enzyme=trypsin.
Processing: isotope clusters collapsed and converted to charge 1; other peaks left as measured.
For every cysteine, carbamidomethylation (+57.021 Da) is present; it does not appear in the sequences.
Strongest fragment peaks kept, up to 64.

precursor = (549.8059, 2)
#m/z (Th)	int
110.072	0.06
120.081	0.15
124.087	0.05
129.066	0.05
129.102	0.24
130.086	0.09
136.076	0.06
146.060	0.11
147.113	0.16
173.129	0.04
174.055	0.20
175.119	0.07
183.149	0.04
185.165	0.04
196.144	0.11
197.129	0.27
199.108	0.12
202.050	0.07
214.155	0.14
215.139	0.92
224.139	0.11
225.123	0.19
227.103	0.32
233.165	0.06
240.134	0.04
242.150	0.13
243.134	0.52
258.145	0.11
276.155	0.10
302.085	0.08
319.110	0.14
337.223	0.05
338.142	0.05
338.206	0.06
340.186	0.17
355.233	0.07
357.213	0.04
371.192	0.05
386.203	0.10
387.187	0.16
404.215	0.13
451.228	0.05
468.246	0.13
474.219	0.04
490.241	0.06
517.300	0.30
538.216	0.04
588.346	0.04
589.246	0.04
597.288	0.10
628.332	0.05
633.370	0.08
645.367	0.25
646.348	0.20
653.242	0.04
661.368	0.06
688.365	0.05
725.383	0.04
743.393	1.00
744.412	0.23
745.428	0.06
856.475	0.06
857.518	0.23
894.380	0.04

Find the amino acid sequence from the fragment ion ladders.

The 2+ precursor at m/z 549.8059 corresponds to a neutral mass of 1097.597 Da.

y ions, from the C-terminus, starting at water plus a proton (19.018):
y1 147.113: +128.095 = K
y2 276.155: +129.042 = E
y3 404.215: +128.060 = Q
y4 517.300: +113.085 = L/I
y5 646.348: +129.048 = E
y6 743.393: +97.045 = P
y7 856.475: +113.082 = L/I
Gap from the last y ion to MH+: 242.13 = perhaps E + L/I, or K + N (order unknown)

These steps get as far as [242.13 Da]LPELQEK, leaving the gaps open. Any L could be I.

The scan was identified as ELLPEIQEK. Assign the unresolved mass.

242.13: EL, 242.127 by calculation
Calculated mass 1097.597 Da; observed 1097.597 Da.

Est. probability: 0.99
Fragment assignments: y1 147.113, y2 276.155, y3 404.215, y4 517.300, y5 646.348, y6 743.393, y7 856.475, b2 243.134, y1-H2O 129.102, y1-NH3 130.086, y2-H2O 258.145, y3-H2O 386.203, y3-NH3 387.187, y5-H2O 628.332, y6-H2O 725.383, b2-H2O 225.123, b3-H2O 338.206, a2 215.139, internal PE-CO 199.108, internal IQ-CO 214.155, internal PE 227.103, internal IQ 242.150, internal LPE 340.186, internal EIQ 371.192, internal PEIQ 468.246, internal PEIQE 597.288